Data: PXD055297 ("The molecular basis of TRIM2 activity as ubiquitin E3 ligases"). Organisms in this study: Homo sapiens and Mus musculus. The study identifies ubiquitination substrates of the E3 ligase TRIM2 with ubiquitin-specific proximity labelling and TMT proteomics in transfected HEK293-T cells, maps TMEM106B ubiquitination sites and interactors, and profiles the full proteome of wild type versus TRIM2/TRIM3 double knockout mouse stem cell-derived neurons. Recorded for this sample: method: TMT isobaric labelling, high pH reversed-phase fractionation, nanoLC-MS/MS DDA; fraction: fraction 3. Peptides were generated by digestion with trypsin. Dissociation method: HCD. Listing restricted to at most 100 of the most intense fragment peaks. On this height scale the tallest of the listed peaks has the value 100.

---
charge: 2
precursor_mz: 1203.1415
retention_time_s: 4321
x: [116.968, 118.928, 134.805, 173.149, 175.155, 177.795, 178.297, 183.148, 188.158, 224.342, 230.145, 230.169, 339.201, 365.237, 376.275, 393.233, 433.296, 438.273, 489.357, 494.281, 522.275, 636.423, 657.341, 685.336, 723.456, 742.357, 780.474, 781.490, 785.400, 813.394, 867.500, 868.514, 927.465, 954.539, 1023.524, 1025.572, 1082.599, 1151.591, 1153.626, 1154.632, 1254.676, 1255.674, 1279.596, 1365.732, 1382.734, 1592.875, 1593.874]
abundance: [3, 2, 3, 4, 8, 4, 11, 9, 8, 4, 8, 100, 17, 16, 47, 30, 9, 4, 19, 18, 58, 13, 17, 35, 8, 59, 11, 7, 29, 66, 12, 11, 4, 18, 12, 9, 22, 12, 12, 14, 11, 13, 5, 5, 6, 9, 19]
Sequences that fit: {"(+229.16)-YEYGAPLQTAGASSGSFLK(+229.16)": "99%"}
PTMs: a TMT 6/10/11-plex tag on the N-terminus and a TMT 6/10/11-plex tag on K19 | Precursor error: +0.2 ppm | Matched intensity: 85% | Bond coverage: 17 of 18 | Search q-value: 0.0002 | Protein: Tectonic-1 (Tctn1, Q8BZ64) | Protein's organism: Mus musculus
Interpreted peaks: 230.17 -> whole tag, 339.20 -> int PLQ, 365.24 -> a1, 376.28 -> y1, 393.23 -> b1, 489.36 -> y2, 494.28 -> a2, 522.28 -> b2, 636.42 -> y3, 657.34 -> a3, 685.34 -> b3, 723.46 -> y4, 742.36 -> b4, 780.47 -> y5, 785.40 -> a5, 813.39 -> b5, 867.50 -> y6, 954.54 -> y7, 1023.52 -> b7, 1025.57 -> y8, 1082.60 -> y9, 1151.59 -> b8, 1153.63 -> y10, 1154.63 -> y10+i, 1254.68 -> y11, 1255.67 -> y11+i, 1365.73 -> y12-NH3, 1382.73 -> y12, 1592.88 -> y14